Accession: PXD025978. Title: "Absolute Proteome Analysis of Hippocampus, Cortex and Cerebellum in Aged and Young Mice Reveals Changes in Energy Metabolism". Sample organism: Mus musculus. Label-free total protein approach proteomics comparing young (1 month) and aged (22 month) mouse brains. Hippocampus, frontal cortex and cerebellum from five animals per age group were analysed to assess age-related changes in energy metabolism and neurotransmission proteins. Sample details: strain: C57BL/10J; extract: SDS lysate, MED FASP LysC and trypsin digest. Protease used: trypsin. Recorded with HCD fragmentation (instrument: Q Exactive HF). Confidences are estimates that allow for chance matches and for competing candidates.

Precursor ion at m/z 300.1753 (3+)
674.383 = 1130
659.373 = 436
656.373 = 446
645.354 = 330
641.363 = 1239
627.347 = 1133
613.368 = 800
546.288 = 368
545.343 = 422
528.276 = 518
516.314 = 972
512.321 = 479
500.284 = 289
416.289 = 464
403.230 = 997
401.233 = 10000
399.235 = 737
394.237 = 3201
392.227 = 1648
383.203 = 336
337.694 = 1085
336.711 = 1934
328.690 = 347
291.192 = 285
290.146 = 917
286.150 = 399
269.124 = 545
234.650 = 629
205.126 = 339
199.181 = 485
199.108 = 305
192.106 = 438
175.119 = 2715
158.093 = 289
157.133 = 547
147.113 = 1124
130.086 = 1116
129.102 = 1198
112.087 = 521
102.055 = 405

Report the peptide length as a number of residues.
Its length is 7 residues.

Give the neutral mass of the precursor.
Multiplying (m/z − 1.00728) by 3 gives a neutral mass of 897.504 Da.

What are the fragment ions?
175.119 -> y1, 290.146 -> y2, 403.230 -> y3, 516.314 -> y4, 336.711 -> y5²⁺, 401.233 -> y6²⁺, 383.203 -> b3, 192.106 -> b3²⁺, 158.093 -> y1-NH3, 392.227 -> y6-H2O²⁺, 199.108 -> a2, 286.150 -> ER internal, 399.235 -> ERI internal, 512.321 -> ERIL internal, 102.055 -> Imm-E, 112.087 -> Imm-R-NH3

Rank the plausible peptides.
PERILDR (confidence 99%)